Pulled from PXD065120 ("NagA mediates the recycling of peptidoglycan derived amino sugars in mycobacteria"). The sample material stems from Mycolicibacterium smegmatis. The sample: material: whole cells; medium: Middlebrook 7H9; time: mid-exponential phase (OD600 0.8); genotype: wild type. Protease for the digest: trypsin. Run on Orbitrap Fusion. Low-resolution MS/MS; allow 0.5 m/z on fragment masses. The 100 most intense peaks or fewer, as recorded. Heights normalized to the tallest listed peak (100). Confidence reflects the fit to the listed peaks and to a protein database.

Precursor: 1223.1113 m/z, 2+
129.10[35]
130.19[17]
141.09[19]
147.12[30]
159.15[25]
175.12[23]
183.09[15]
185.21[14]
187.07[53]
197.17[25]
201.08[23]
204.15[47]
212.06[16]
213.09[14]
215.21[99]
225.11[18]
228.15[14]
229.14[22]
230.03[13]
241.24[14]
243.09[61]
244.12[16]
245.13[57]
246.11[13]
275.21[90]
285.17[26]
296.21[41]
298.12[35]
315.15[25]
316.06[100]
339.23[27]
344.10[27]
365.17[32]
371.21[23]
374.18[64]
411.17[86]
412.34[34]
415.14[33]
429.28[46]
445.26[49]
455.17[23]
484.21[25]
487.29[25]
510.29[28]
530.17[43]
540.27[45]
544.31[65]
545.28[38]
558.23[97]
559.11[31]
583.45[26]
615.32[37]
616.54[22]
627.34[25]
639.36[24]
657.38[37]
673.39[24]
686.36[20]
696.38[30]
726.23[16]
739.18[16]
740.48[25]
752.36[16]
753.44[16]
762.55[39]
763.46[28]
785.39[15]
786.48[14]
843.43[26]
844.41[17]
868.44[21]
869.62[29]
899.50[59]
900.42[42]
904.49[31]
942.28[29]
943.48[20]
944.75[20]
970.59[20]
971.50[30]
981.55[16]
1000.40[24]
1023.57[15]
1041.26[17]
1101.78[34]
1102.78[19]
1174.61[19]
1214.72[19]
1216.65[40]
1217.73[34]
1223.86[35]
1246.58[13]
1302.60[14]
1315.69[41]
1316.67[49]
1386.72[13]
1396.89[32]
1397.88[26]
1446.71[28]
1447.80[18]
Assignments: y(1) +K (147.12); y(2) +G (204.15); y(3) +A (275.21); y(4) +V (374.18); y(5) +L (487.29); y(6) +G (544.31); y(7) +A (615.32); y(8) +F (762.55); y(9) +H (899.50); y(10) +A (970.59); y(12) +DM (1216.65); y(13) +V (1315.69); y(14) +M (1446.71); y(19)++ (944.75); b(2) +EI (243.09); b(4) +AD (429.28); b(5) +E (558.23); b(6) +V (657.38); b(8) +GA (785.39); y(1)-H2O (129.10); b(2)-H2O (225.11); b(3)-H2O (296.21); b(4)-H2O (411.17); b(5)-H2O (540.27); b(6)-H2O (639.36); b(7)-H2O (696.38); b(9)-H2O (868.44); b(10)-H2O (981.55); a(2) (215.21); a(7) (686.36); a(10) (971.50); b(4)-H2O iso1 (412.34); b(5) iso1 (559.11); y(9) iso1 (900.42); y(12) iso1 (1217.73); y(14) iso1 (1447.80)
Possible sequences:
1. EIADEVGATLMVDMAHFAGLVAGK, probability 99%
Elemental formula: C107H173N27O34S2; Share of listed intensity explained: 48%; Measured neutral mass: 2444.208 Da; Residues whose order the peaks leave open: E1-I2, A3-D4, G7-A8, T9-L10, D13-M14